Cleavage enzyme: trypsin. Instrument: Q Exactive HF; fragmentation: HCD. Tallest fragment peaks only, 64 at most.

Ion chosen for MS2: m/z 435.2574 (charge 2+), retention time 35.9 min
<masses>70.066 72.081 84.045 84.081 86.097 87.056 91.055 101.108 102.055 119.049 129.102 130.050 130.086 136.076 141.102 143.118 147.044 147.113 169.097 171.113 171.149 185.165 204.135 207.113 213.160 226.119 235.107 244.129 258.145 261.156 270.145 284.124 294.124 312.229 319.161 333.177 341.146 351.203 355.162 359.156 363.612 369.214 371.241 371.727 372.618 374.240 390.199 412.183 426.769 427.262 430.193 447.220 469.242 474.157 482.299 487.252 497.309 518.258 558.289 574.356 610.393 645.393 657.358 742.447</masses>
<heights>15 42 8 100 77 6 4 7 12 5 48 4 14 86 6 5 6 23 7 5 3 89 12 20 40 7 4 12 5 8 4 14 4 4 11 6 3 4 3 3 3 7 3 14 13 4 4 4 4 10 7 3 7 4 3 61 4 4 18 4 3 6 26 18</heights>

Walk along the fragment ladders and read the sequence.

In neutral form, the 2+ precursor at m/z 435.2574 has a mass of 868.500 Da.

y-ion series, C-terminus onward, starting at 19.018 (water plus a proton):
y1 147.113: +128.095 = K
y2 204.135: +57.022 = G
y3 319.161: +115.026 = D
y4 390.199: +71.038 = A
y5 487.252: +97.053 = P
y6 558.289: +71.037 = A
y7 657.358: +99.069 = V
From the last y ion up to MH+: 212.15 = a gap that may be L/I + V (this step gives no order)

b series, read from the N-terminus, beginning at a proton (1.007):
b2 213.160: +212.153 = a gap that may be L/I + V (this step gives no order)
b3 312.229: +99.069 = V

Reading, N- to C-terminus: <gap 212.153>VAPADGK (unresolved stretches are given as masses).

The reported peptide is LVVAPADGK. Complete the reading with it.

212.153: LV, 212.152 by calculation
Whole peptide: calculated 868.502 Da, measured 868.500.

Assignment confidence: firm
Assignments:
P immonium 70.066
V immonium 72.081
K-NH3 immonium 84.081
L/I immonium 86.097
K immonium 101.108
y1-H2O 129.102
y1-NH3 130.086
internal AP-CO 141.102
internal VA-CO 143.118
y1 147.113
internal AP 169.097
internal VA 171.113
a2 185.165
y2 204.135
b2 213.160
y5++ 244.129
internal PAD 284.124
b3 312.229
y3 319.161
internal PADG 341.146
internal APAD 355.162
y4 390.199
y5-H2O 469.242
y5 487.252
y6 558.289
y7 657.358